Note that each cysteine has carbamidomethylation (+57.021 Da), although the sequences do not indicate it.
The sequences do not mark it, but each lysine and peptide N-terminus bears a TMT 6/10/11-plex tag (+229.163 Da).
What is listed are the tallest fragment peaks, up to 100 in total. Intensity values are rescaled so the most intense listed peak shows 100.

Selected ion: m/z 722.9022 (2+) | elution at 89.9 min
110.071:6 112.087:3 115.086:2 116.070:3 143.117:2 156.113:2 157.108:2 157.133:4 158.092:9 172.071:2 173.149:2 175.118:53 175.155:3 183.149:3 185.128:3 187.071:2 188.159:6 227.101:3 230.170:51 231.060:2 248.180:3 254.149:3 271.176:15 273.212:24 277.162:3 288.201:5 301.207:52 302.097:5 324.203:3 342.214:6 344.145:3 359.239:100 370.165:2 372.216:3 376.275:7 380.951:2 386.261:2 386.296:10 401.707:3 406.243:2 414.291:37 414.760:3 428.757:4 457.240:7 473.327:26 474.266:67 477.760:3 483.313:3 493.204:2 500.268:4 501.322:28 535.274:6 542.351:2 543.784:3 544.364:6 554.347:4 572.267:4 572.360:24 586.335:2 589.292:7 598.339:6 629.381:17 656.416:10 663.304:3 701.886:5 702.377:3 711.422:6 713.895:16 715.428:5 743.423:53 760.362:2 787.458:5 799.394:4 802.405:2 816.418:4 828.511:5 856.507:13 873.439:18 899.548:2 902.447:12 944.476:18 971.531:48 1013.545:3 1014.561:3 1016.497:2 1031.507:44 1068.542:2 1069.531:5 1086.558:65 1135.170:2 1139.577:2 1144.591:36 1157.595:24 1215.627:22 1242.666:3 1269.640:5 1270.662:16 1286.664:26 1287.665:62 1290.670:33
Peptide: ALSAGNIDDALR
Match confidence: 99%
PTMs: only the fixed ones
Molecular formula: C58[13C]4H106N17[15N]O21
Calculated mass: 1443.7884 Da
Precursor mass error: +1.0 ppm
Cleavages seen: 11 of 11
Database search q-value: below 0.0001
Taxon: Felis catus
Residues the ladder does not order: none
Assignments: 175.118 = y1; 288.201 = y2; 359.239 = y3; 474.266 = y4; 589.292 = y5; 702.377 = y6; 816.418 = y7; 873.439 = y8; 944.476 = y9; 1031.507 = y10; 1144.591 = y11; 301.207 = b1; 414.291 = b2; 501.322 = b3; 572.360 = b4; 629.381 = b5; 743.423 = b6; 856.507 = b7; 971.531 = b8; 1086.558 = b9; 1157.595 = b10; 157.108 = y1-H2O; 158.092 = y1-NH3; 271.176 = y2-NH3; 342.214 = y3-NH3; 457.240 = y4-NH3; 572.267 = y5-NH3; 799.394 = y7-NH3; 483.313 = b3-H2O; 554.347 = b4-H2O; 1068.542 = b9-H2O; 1069.531 = b9-NH3; 1139.577 = b10-H2O; 273.212 = a1; 386.296 = a2; 473.327 = a3; 544.364 = a4; 715.428 = a6; 828.511 = a7; 713.895 = precursor-H2O++; 157.133 = AL-CO internal; 172.071 = GN internal; 185.128 = AL internal; 187.071 = DA internal; 231.060 = DD internal; 302.097 = DDA internal; 344.145 = IDD internal; 112.087 = immonium R-NH3; 230.170 = whole tag

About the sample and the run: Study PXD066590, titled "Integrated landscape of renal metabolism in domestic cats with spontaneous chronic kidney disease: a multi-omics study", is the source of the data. The sample was prepared from Felis catus. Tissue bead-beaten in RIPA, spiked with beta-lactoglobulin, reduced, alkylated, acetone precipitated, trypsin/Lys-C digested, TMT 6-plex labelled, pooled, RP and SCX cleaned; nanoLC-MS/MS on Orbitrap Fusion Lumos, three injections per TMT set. Sample details: material: kidney cortex. Peptides were generated by digestion with trypsin. Instrument = Orbitrap Fusion Lumos.